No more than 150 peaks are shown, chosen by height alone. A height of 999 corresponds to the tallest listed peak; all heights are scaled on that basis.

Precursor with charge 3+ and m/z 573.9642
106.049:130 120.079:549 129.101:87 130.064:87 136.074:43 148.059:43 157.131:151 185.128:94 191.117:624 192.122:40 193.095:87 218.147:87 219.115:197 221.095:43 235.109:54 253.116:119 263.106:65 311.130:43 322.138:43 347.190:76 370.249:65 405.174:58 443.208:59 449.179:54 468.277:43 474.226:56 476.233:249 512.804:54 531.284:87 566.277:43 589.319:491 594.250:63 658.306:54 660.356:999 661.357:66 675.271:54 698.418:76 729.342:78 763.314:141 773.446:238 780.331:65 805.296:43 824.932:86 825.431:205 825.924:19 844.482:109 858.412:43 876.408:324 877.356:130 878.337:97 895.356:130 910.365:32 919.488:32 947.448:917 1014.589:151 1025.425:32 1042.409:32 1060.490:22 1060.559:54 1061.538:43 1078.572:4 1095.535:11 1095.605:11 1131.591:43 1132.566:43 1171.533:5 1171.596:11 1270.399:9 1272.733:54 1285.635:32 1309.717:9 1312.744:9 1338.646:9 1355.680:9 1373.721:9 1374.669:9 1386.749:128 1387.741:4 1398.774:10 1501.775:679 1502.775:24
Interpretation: AFDDEKGLAIAIEEAK (almost certain)
Calculated monoisotopic mass: 1718.8727 Da
Precursor error: -1.1 ppm
Backbone bonds with an ion: 12 of 15
Observed mass: 1718.871 Da
Marked peaks:
120.079: imm F
129.101: y1-H2O
185.128: internal LA
191.117: a2
192.122: a2 M+1
218.147: y2
219.115: b2
347.190: y3
474.226: b9 2+
476.233: y4
566.277: b11 2+
589.319: y5
660.356: y6
661.357: y6 M+1
763.314: b7
773.446: y7
824.932: y15 2+
844.482: y8
858.412: b8-H2O
876.408: b8
947.448: b9
1014.589: y10
1355.680: b13-H2O
1373.721: b13
1386.749: y13
1387.741: y13 M+1
1501.775: y14
1502.775: y14 M+1

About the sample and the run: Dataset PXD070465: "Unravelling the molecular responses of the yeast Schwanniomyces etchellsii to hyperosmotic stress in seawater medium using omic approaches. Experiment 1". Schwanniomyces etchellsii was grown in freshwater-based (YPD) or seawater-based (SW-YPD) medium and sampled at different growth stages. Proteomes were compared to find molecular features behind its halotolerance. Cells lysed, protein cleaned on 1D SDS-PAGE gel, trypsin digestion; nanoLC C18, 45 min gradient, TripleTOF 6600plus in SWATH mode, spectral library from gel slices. Sample details: organism: Schwanniomyces etchellsii; strain: CECT 11406; material: yeast cells. Enzymatic digestion was performed using trypsin. Which instrument? TripleTOF 6600+.